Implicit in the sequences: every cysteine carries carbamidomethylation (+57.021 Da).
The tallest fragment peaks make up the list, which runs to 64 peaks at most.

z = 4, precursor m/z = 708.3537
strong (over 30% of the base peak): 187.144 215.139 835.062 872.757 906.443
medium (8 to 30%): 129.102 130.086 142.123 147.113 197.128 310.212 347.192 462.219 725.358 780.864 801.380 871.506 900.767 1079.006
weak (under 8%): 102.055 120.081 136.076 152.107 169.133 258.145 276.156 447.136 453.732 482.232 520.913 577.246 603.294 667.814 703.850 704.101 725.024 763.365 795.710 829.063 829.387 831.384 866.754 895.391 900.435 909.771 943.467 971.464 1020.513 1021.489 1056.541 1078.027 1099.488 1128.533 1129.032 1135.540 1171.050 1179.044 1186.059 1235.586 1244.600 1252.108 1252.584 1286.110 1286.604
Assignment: ITITNDQNRLTPEEIERMVN[Deamidated]DAEK
Chance of being right: 0.99
Share of listed intensity explained: 75% | Source protein: Endoplasmic reticulum chaperone BiP (HSPA5, P11021) | Protein positions: 524-547 | Measured neutral mass: 2829.386 Da | Order not fixed by the main ion series: Q7-N8, P12-E13, I15-E16, R17-V19
Peak identities: 147.113 [y1 +K] | 276.156 [y2 +E] | 347.192 [y3 +A] | 462.219 [y4 +D] | 577.246 [y5 +N[Deamidated]] | 482.232 [y8++ +RMV] | 603.294 [y10++ +IE] | 667.814 [y11++ +E] | 780.864 [y13++ +PE] | 520.913 [y13+++] | 831.384 [y14++ +T] | 725.024 [y18+++] | 763.365 [y19+++ +D] | 801.380 [y20+++ +N] | 835.062 [y21+++ +T] | 872.757 [y22+++ +I] | 906.443 [y23+++ +T] | 215.139 [b2 +IT] | 900.435 [b8] | 1056.541 [b9 +R] | 129.102 [y1-H2O] | 130.086 [y1-NH3] | 258.145 [y2-H2O] | 1135.540 [y19-H2O++] | 197.128 [b2-H2O] | 310.212 [b3-H2O] | 187.144 [a2] | 703.850 [precursor-H2O++++] | 704.101 [precursor-NH3++++] | 102.055 [imm E] | 725.358 [y18+++ isotope]

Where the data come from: Organism(s): Homo sapiens. Cleaved with trypsin. Fragmented by HCD.